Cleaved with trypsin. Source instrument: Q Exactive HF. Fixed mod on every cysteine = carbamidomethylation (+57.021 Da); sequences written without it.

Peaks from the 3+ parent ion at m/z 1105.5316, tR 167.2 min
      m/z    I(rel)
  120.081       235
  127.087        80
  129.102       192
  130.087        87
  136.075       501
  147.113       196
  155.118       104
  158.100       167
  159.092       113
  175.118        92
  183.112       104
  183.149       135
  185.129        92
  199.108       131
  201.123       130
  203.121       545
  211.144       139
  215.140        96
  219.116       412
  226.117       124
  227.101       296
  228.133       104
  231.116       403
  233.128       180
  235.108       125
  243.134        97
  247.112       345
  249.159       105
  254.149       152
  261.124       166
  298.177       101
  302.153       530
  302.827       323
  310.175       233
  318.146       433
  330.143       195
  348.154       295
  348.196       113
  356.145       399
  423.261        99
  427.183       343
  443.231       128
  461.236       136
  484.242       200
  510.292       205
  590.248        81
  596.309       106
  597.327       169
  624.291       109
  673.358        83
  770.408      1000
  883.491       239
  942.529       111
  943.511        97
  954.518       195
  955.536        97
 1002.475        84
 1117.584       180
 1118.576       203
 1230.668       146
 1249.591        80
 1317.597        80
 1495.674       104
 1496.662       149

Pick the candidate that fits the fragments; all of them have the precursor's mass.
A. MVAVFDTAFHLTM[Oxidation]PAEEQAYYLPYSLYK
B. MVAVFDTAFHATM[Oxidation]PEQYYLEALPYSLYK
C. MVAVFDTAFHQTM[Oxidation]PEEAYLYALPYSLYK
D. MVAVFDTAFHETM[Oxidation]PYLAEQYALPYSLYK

Option C. In terms of matched b and y ions, the counts are 9 for A, 10 for B, 14 for C and 12 for D.

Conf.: 0.95
Ion assignments:
| m/z | ion |
|---|---|
| 120.081 | immonium F |
| 129.102 | y1-H2O |
| 130.087 | y1-NH3 |
| 136.075 | immonium Y |
| 147.113 | y1 |
| 183.112 | int. SL-H2O |
| 183.149 | int. LP-CO |
| 185.129 | int. AL |
| 199.108 | int. PE-CO |
| 201.123 | int. SL |
| 203.121 | a2 |
| 211.144 | int. LP |
| 227.101 | int. PE |
| 231.116 | b2 |
| 233.128 | int. PY-CO |
| 235.108 | int. AY |
| 261.124 | int. PY |
| 302.153 | b3 |
| 310.175 | y2 |
| 330.143 | int. PYS-H2O |
| 348.154 | int. PYS |
| 356.145 | int. PEE |
| 423.261 | y3 |
| 427.183 | int. PEEA |
| 461.236 | int. LPYS |
| 510.292 | y4 |
| 590.248 | int. PEEAY |
| 624.291 | b11++ |
| 673.358 | y5 |
| 770.408 | y6 |
| 883.491 | y7 |
| 954.518 | y8 |
| 1117.584 | y9 |
| 1230.668 | y10 |
| 1495.674 | b13 |